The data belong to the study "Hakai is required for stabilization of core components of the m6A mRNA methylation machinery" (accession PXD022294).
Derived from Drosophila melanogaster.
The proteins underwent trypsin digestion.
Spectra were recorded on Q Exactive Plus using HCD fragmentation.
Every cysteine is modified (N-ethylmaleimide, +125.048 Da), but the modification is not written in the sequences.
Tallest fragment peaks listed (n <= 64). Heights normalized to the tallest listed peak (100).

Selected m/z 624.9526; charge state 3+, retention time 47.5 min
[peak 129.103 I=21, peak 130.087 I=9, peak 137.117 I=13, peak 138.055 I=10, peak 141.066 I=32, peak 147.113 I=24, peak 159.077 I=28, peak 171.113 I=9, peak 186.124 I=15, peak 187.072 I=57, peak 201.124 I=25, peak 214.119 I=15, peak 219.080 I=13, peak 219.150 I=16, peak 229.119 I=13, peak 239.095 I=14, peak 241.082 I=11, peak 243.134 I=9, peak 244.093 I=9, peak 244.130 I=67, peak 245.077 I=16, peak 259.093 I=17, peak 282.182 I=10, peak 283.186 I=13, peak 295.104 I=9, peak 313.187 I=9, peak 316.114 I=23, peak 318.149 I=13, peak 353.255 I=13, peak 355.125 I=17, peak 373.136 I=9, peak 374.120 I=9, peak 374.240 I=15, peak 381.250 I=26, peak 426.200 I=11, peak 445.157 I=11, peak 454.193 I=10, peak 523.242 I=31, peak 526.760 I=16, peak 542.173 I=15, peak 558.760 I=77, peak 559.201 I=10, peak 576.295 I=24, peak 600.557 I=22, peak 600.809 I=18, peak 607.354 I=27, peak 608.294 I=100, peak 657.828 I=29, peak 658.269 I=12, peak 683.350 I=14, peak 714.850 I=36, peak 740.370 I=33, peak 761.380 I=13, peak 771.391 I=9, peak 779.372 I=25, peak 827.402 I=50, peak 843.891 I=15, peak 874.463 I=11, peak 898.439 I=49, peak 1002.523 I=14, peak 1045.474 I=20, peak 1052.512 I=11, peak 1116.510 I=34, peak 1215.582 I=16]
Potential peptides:
- ADEENVVAM[Oxidation]ASGGHDGAVK (prob. 99%)
PTMs: oxidation on M9
Calculated monoisotopic mass: 1871.8320 Da
Precursor error: +2.1 ppm
Backbone bonds with an ion: 13 of 18
Source protein: SD09427p (U4-U6-60K, Q9VVI0)
Position in protein: 317-335
Neutral mass: 1871.836 Da
Order not fixed by the main ion series: A1-D2, G13-D15, G16-V18
Explained peaks:
* 147.113 = y1
* 374.240 = y4
* 683.350 = y7
* 740.370 = y8
* 827.402 = y9
* 898.439 = y10
* 1045.474 = y11
* 523.242 = y11(2+)
* 1116.510 = y12
* 558.760 = y12(2+)
* 1215.582 = y13
* 608.294 = y13(2+)
* 657.828 = y14(2+)
* 714.850 = y15(2+)
* 779.372 = y16(2+)
* 843.891 = y17(2+)
* 187.072 = b2
* 316.114 = b3
* 445.157 = b4
* 559.201 = b5
* 658.269 = b6
* 129.103 = y1-H2O
* 130.087 = y1-NH3
* 1052.512 = y12-CH4SO
* 526.760 = y12-CH4SO(2+)
* 576.295 = y13-CH4SO(2+)
* 542.173 = b5-NH3
* 159.077 = a2
* 171.113 = int VA
* 186.124 = int NV-CO
* 214.119 = int NV
* 219.080 = int AM[Oxidation]
* 241.082 = int EE-H2O
* 244.093 = int EN
* 245.077 = int DE
* 259.093 = int EE
* 313.187 = int NVV
* 318.149 = int VAM[Oxidation]
* 355.125 = int EEN-H2O
* 373.136 = int EEN
* 374.120 = int DEE